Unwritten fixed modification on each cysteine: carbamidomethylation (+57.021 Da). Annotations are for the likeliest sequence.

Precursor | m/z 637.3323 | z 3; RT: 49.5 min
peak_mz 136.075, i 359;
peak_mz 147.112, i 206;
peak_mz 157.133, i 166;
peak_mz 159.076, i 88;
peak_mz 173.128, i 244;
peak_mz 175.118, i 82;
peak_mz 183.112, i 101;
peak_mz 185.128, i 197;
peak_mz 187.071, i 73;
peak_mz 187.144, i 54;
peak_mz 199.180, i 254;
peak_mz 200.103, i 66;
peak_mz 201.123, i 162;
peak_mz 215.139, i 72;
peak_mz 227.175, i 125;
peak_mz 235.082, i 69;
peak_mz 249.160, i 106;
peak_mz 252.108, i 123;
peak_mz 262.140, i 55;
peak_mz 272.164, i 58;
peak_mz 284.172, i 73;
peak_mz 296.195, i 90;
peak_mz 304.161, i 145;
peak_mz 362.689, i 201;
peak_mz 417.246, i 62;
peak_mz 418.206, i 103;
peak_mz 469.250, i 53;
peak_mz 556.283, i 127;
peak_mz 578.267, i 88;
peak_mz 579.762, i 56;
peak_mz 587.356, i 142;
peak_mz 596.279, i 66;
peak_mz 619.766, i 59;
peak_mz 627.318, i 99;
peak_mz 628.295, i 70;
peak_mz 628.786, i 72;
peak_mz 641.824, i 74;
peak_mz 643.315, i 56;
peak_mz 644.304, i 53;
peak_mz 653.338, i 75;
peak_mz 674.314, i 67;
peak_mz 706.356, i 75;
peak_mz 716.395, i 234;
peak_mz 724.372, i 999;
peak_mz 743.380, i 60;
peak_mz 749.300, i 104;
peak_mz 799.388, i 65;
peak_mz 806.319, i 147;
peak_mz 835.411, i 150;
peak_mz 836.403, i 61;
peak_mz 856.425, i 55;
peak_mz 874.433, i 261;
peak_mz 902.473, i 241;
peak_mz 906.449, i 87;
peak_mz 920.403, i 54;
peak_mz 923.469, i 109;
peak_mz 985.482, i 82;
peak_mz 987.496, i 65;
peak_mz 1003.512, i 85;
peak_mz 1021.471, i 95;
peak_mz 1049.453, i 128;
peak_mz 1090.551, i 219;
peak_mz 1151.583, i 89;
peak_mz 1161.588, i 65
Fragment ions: 147.112 [y1 +K]; 284.172 [y2 +H]; 469.250 [y4 +GQ]; 556.283 [y5 +S]; 627.318 [y6 +A]; 724.372 [y7 +P]; 362.689 [y7²⁺]; 923.469 [y9 +AQ]; 1151.583 [y11 +DL]; 201.123 [b2 +VT]; 874.433 [b8]; 706.356 [y7-H2O]; 835.411 [y8-NH3]; 418.206 [y8-NH3²⁺]; 906.449 [y9-NH3]; 183.112 [b2-H2O]; 296.195 [b3-H2O]; 856.425 [b8-H2O]; 173.128 [a2]; 157.133 [int. LA-CO]; 159.076 [int. AS]; 185.128 [int. LA]; 187.144 [int. TL-CO]; 200.103 [int. AQ]; 215.139 [int. TL]; 578.267 [int. PASGQH]
Possible identities:
- VTLAM[Oxidation]NLDLAQPASGQHK | 0.99
Molecular formula: C81H136N24O27S
Theoretical neutral mass: 1908.9727 Da
Precursor mass error: +1.2 ppm
Intensity explained: 50%
Bonds covered: 10 of 17
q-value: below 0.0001
Source protein: Uncharacterized protein (A0A7M7G6R3)
Residues: 256-273

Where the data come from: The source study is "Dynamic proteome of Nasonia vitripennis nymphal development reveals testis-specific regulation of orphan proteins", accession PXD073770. Sample organism: Nasonia vitripennis. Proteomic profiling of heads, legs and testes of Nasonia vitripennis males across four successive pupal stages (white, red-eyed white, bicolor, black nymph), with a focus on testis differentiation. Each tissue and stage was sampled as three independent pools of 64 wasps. enzyme=trypsin. Which instrument? Q Exactive HF.